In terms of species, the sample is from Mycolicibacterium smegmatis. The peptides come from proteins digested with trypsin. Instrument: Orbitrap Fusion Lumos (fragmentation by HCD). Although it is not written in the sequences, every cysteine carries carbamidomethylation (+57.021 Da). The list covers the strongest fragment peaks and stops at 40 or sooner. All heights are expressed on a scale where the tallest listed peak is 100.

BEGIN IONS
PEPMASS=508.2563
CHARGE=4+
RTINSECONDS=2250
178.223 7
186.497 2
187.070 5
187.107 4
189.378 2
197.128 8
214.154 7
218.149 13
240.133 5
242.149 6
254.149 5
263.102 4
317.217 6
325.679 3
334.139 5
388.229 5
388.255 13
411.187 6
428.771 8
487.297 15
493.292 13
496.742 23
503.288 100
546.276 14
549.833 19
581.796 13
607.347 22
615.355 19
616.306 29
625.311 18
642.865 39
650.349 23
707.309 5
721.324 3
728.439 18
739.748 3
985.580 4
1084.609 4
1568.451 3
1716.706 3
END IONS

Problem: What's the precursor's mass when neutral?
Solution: By the relation M = (m/z − 1.00728) × 4, M is 2028.996 Da.

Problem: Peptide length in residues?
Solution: 19 residues long.

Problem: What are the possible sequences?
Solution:
* ASLEKNPHDVASMFDAVAK [0.99]

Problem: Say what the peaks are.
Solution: [(218.15, "y2"), (317.22, "y3"), (388.26, "y4"), (650.35, "y6"), (325.68, "y6++"), (496.74, "b9++"), (546.28, "b10++"), (581.80, "b11++"), (625.31, "b12++"), (254.15, "b3-H2O"), (616.31, "b12-H2O++"), (187.07, "int DA"), (242.15, "int AVA"), (263.10, "int FD"), (334.14, "int FDA")]

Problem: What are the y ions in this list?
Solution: y2, y3, y4 and y6.

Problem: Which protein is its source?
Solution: Demethylmenaquinone methyltransferase (menG, A0QRH1), residues 4 to 22.

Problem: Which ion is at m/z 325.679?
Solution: m/z 325.679 is assigned as y6++, that is, the last 6 residues (FDAVAK), charge 2+.

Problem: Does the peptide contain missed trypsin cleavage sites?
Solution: No cut occurred after K5, so the count is 1.